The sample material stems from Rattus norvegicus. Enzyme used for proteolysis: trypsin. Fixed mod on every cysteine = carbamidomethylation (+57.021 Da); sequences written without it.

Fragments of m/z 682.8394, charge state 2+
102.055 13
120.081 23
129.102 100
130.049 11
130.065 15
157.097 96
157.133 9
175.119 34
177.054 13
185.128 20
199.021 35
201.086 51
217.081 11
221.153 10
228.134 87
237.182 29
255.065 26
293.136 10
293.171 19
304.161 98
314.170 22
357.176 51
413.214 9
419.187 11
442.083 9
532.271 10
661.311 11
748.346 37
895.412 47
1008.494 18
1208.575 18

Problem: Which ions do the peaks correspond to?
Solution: {"175.119": "y1 +R", "304.161": "y2 +E", "419.187": "y3 +D", "532.271": "y4 +L", "661.311": "y5 +E", "748.346": "y6 +S", "895.412": "y7 +F", "1008.494": "y8 +L", "1208.575": "y10 +AE", "157.097": "b1 +[+43.0058]-I", "228.134": "b2 +A", "357.176": "b3 +E", "129.102": "a1", "201.086": "internal-AE", "217.081": "internal-SE", "314.170": "internal-AEL", "102.055": "immonium E", "120.081": "immonium F"}

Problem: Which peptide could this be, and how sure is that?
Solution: [+43.0058]-IAELFSELDER
Posterior probability: 90%

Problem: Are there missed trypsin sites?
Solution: No missed sites.